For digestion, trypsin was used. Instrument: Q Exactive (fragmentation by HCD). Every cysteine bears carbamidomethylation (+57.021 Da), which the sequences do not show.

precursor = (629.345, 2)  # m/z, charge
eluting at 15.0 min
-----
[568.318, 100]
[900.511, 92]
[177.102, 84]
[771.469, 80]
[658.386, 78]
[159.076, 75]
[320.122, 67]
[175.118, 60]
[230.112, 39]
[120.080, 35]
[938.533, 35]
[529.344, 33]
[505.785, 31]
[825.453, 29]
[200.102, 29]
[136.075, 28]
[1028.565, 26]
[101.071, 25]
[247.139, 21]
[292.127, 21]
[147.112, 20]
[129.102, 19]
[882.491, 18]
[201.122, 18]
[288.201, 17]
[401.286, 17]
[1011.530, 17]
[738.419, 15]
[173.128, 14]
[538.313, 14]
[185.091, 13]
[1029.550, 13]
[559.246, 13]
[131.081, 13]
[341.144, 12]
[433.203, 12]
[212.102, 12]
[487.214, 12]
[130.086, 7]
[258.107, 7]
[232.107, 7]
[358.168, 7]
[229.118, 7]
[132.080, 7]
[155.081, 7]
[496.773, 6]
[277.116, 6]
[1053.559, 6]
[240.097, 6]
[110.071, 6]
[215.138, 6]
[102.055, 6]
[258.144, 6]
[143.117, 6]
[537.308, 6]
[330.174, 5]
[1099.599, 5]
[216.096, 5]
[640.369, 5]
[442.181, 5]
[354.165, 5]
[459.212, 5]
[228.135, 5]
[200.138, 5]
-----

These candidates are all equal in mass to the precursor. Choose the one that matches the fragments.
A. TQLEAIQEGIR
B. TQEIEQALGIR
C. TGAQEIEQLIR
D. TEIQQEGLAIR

Which one? C, TGAQEIEQLIR.

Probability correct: 0.99
Annotation:
ion	m/z
y7	900.51
y6	771.47
y5	658.39
b2	159.08
y1	175.12
b3	230.11
y4	529.34
y8-H2O++	505.79
internal AQ	200.10
y8	1028.57
immonium Q	101.07
y2	288.20
y3	401.29
a2	131.08
b4-NH3	341.14
b3-H2O	212.10
b5	487.21
internal QE	258.11
b4	358.17
internal QE-H2O	240.10
immonium E	102.06
a4	330.17
y9	1099.60
y5-H2O	640.37